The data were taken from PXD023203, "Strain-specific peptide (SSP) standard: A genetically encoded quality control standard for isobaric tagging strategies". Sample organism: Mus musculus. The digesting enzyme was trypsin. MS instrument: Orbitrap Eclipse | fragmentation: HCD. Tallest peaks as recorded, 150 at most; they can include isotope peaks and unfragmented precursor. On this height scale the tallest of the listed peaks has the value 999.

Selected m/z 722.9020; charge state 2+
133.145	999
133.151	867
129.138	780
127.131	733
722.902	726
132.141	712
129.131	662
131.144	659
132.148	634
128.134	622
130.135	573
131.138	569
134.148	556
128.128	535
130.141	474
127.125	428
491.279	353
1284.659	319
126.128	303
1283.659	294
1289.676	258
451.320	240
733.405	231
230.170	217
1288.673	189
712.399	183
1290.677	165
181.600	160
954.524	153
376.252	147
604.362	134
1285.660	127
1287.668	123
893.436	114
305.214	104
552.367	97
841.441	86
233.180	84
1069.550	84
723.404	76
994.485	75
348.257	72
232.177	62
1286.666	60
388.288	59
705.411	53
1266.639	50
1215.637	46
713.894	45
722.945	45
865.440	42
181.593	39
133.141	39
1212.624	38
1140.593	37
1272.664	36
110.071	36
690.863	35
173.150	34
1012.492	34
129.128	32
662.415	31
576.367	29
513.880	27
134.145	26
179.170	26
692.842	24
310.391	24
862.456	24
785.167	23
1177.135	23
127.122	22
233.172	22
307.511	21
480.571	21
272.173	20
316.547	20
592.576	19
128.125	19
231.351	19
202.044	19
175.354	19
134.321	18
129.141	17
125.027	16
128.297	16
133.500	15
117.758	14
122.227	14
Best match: [+304.2071]-ADLEC[+57.0215]TK[+304.2071]
Estimated confidence: secure
PTMs: a TMTpro tag on the N-terminus, carbamidomethylation on C5 and a TMTpro tag on K7; Precursor error: +0.4 ppm
Explained peaks: y1+ +K[+304.2071] at 451.320 | y2+ +T at 552.367 | y3+ +C[+57.0215] at 712.399 | y4+ +E at 841.441 | y5+ +L at 954.524 | y6+ +D at 1069.550 | b1+ +[+304.2071]-A at 376.252 | b2+ +D at 491.279 | b3+ +L at 604.362 | b4+ +E at 733.405 | b5+ +C[+57.0215] at 893.436 | b6+ +T at 994.485 | a1+ at 348.257 | a3+ at 576.367 | a4+ at 705.411 | a5+ at 865.440 | parent-H2O++ at 713.894 | parent++ at 722.902 | intact tag at 305.214 | reporter at 126.128 | reporter at 127.122 | reporter at 127.125 | reporter at 127.131 | reporter at 128.125 | reporter at 128.128 | reporter at 128.134 | reporter at 129.128 | reporter at 129.131 | reporter at 129.138 | reporter at 129.141 | reporter at 130.135 | reporter at 130.141 | reporter at 131.138 | reporter at 131.144 | reporter at 132.141 | reporter at 132.148 | reporter at 133.141 | reporter at 133.145 | reporter at 133.151 | reporter at 134.145 | reporter at 134.148 | parent++ 13C at 723.404